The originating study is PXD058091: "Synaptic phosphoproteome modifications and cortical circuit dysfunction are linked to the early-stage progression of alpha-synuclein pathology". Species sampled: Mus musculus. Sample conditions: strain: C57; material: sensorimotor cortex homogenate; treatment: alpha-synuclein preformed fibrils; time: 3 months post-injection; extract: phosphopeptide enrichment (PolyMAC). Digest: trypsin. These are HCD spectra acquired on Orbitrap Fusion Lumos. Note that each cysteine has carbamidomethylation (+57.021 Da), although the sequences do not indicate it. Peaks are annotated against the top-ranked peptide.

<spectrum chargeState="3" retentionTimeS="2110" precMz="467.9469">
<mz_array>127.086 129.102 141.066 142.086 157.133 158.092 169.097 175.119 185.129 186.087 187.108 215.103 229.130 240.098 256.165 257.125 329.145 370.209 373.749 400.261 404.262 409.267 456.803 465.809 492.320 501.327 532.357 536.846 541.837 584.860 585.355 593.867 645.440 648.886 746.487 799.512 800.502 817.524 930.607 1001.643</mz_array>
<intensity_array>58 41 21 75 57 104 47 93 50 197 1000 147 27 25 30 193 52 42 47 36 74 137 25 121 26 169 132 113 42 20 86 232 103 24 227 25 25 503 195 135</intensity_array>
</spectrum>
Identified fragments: 746.487 -> y7 | 373.749 -> y7^2+ | 817.524 -> y8 | 409.267 -> y8^2+ | 930.607 -> y9 | 465.809 -> y9^2+ | 584.860 -> b12^2+ | 799.512 -> y8-H2O | 800.502 -> y8-NH3 | 400.261 -> y8-H2O^2+ | 456.803 -> y9-H2O^2+
What it could be:
  AATEVLAALLKSSK [favoured, 75%]